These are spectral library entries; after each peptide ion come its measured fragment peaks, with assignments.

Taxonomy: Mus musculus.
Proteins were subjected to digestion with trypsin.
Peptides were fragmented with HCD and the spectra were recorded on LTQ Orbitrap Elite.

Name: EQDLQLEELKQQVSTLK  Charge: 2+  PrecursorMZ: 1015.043
120.08=102
120.35=88
129.07=156
129.10=448 <y(1)-H2O+>
130.09=131 <y(1)-NH3+>
134.92=78
145.26=92
147.11=242 <y(1)+>
152.24=88
158.13=105
175.12=291
178.28=999
178.30=657
240.10=386 <b(2)-H2O+>
242.15=169 <int. LQ>
244.09=139 <int. QD>
258.11=247 <b(2)+>
260.20=240 <y(2)+>
324.12=133
332.81=117
342.13=144
355.12=733 <b(3)-H2O+>
357.18=126 <int. QDL>
360.14=215
371.19=152 <int. QLE>
373.13=294 <b(3)+>
440.21=202
448.28=399 <y(4)+>
468.21=375 <b(4)-H2O+>
486.22=156 <b(4)+>
486.29=291
486.37=190
512.27=228
522.35=147
525.27=134
530.28=152
547.35=131 <y(5)+>
625.36=185
643.36=309
695.39=153
770.40=186
803.46=264 <y(7)+>
828.98=173 <y(14)++>
836.40=163
856.20=128
931.56=204 <y(8)+>
942.01=143 <y(16)-NH3++>
987.46=191
997.47=193
1006.01=722
1044.64=300 <y(9)+>
1173.68=265 <y(10)+>
1302.73=244 <y(11)+>
1335.68=183
1415.81=416 <y(12)+>
1526.83=163 <y(13)-NH3+>
1543.85=204 <y(13)+>
Est. probability: 99%

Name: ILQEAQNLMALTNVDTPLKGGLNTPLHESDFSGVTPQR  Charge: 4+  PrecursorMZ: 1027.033
129.10=279
173.13=234
178.29=999
199.18=465 <a(2)+>
227.18=322 <b(2)+>
230.11=176 <int. QE-CO>
242.15=234 <int. LQ>
258.11=323 <int. QE>
329.15=277 <int. QEA>
355.24=247 <b(3)+>
400.23=244 <y(3)+>
442.23=201 <int. LQEA>
484.28=255 <b(4)+>
501.28=171 <y(4)+>
541.24=164
555.31=162 <b(5)+>
680.32=326 <y(12)++>
744.39=178 <y(7)+>
785.39=163 <y(14)++>
891.47=426 <y(8)+>
927.48=193
960.82=199 <y(27)+++>
966.24=238
966.49=279
994.49=211
998.51=158 <y(28)+++>
1006.49=351 <y(9)+>
1016.51=184
1018.50=190
1018.98=173
1022.19=461 <y(29)+++>
1032.51=235
1065.88=504 <y(30)+++>
1070.54=239 <y(20)++>
1093.52=387 <y(10)+>
1094.55=182 <b(10)-H2O+>
1103.57=240 <y(31)+++>
1127.59=158
1141.92=376
1151.58=228
1151.85=228
1152.09=182
1175.61=485 <y(22)++>
1178.59=300
1207.94=190 <y(34)+++>
1222.57=369 <y(11)+>
1226.13=472 <y(23)++>
1227.60=176
1251.28=161
1251.63=189
1271.62=237
1283.65=309 <y(24)++>
1288.30=205
1333.67=188
1359.63=230 <y(12)+>
1390.19=167 <y(26)++>
1412.62=237
1440.73=462 <b(13)+>
1497.26=176 <y(28)++>
1497.76=449 <b(28)-H2O++>
1532.79=183 <y(29)++>
1533.29=417 <y(29)++ M+1>
1569.75=220 <y(14)+>
1598.30=249 <y(30)++>
Est. probability: 99%

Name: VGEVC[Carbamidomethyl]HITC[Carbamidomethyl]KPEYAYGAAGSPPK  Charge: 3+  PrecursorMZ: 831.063
129.10=426 <a(2)+>
133.04=47 <Imm-C(cam)>
136.08=73 <Imm-Y>
147.11=85 <y(1)+>
157.10=116 <b(2)+>
175.12=112
178.29=388
187.07=49 <int. GE>
199.11=83 <int. PE-CO>
216.10=58 <int. AGS>
226.15=60 <y(2)-H2O+>
227.10=206 <int. PE>
244.17=351 <y(2)+>
258.14=43 <a(3)+>
262.08=62 <int. TC[Carbamidomethyl]>
286.14=295 <b(3)+>
289.13=58 <int. C[Carbamidomethyl]K>
298.10=73 <int. C[Carbamidomethyl]H>
315.16=71
323.21=51 <y(3)-H2O+>
341.22=999 <y(3)+>
357.21=46
390.17=156
397.17=50 <int. VC[Carbamidomethyl]H>
404.25=60
411.18=58 <int. C[Carbamidomethyl]HI>
428.25=76 <y(4)+>
461.20=60 <int. PEYA>
481.28=62
485.27=66 <y(5)+>
499.29=459
556.31=48 <y(6)+>
586.32=47
654.31=90 <y(13)++>
682.30=223 <b(6)+>
684.36=165 <y(8)+>
685.38=73
767.38=57 <a(7)+>
773.86=58
789.41=134
795.38=173 <b(7)+>
797.37=67
799.45=55
813.44=54
814.43=98
815.39=144
822.40=47
822.91=74
823.40=104
847.43=193 <y(9)+>
848.45=73
896.43=95 <b(8)+>
918.46=149 <y(10)+>
963.43=49
966.47=43
974.99=46
1055.00=47
1056.45=89 <b(9)+>
1074.49=52
1081.52=97 <y(11)+>
1096.55=52
1163.57=82
1184.56=73 <b(10)+>
1307.62=170 <y(13)+>
Est. probability: 99%

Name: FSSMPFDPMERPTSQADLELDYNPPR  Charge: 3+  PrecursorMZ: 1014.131
120.08=132 <Imm-F>
123.89=28
123.95=29
129.10=54
136.08=30 <Imm-Y>
143.84=22
175.12=40 <y(1)+>
178.27=21
178.29=304
191.09=26
207.11=43 <a(2)+>
217.10=122 <b(2)-H2O+>
217.13=87 <int. PF-CO>
235.11=53 <b(2)+>
244.16=40
245.13=41 <int. PF>
286.12=118
288.10=25
304.13=356 <b(3)-H2O+>
312.34=22
322.14=151 <b(3)+>
352.20=61 <y(3)-NH3+>
359.17=32
360.16=168 <int. PFD>
369.23=85 <y(3)+>
377.18=62
407.18=28
435.17=27 <b(4)-H2O+>
514.24=30 <int. PMER>
532.79=24
544.70=22
646.33=178 <y(5)+>
723.38=23
736.82=23
761.35=41 <y(6)+>
863.41=66
874.45=83 <y(7)+>
936.46=44
996.51=31
1003.49=66 <y(8)+>
1005.55=28
1036.03=27
1067.01=36
1106.04=39 <y(19)-H2O++>
1106.52=71 <y(19)-NH3++>
1107.01=44
1113.50=66
1114.75=32
1115.04=999 <y(19)++>
1116.57=129 <y(9)+>
1117.54=43
1172.56=90 <y(20)++>
1231.60=38 <y(10)+>
1246.08=67 <y(21)++>
1271.61=28
1286.10=44 <y(22)-NH3++>
1294.61=663 <y(22)++>
1327.63=29
1360.13=35 <y(23)++>
1404.14=76
1472.65=69
1583.74=47
1715.75=36
1716.83=27
Est. probability: 99%